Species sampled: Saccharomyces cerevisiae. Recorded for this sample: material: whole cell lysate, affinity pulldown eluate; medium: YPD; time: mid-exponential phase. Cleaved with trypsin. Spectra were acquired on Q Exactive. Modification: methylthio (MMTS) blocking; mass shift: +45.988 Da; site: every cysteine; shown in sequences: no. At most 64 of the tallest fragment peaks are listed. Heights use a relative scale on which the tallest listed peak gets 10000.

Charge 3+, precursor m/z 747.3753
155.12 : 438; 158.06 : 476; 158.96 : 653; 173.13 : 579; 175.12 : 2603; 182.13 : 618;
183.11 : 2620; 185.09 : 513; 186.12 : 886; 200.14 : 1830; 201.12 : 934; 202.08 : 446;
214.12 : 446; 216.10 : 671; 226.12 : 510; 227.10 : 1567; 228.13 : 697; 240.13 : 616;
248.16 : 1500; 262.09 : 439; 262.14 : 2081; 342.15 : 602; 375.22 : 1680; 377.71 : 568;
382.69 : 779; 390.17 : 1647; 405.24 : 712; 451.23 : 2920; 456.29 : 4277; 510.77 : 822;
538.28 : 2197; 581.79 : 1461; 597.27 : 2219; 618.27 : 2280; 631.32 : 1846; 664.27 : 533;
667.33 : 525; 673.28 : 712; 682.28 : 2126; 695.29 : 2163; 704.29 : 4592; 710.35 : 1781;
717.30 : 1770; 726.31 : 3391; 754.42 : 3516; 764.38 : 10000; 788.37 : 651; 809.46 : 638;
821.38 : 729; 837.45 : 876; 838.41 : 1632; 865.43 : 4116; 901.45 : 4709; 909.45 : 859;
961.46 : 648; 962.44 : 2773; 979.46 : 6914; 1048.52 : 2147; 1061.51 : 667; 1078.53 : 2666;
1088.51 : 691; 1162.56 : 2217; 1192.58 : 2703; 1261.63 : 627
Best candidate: LSVRPSNM[+15.9949]FNVNTPEYLDK (secure, 99%)
Modified residues: oxidation on M8
Formula: C98H154N26O32S
Error: +4.3 ppm
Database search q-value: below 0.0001
From protein: Histone deacetylase RPD3 (RPD3, P32561)
Protein positions: 353-371
Neutral mass: 2239.104 Da
Order not fixed by the main ion series: L1-S2, V3-R4, P5-N7, D18-K19
Peak labels:
262.14: y2
375.22: y3
538.28: y4
667.33: y5
764.38: y6
382.69: y6++
865.43: y7
979.46: y8
1078.53: y9
1192.58: y10
201.12: b2
456.29: b4
754.42: b7
377.71: b7++
901.45: b8
451.23: b8++
1048.52: b9
1162.56: b10
581.79: b10++
1261.63: b11
631.32: b11++
961.46: y8-H2O
962.44: y8-NH3
1061.51: y9-NH3
183.11: b2-H2O
173.13: a2
185.09: PS internal
186.12: NV-CO internal
202.08: SN internal
214.12: NV internal
216.10: NT internal
227.10: PE internal
262.09: NM[+15.9949] internal
390.17: PEY internal
618.27: PEYLD internal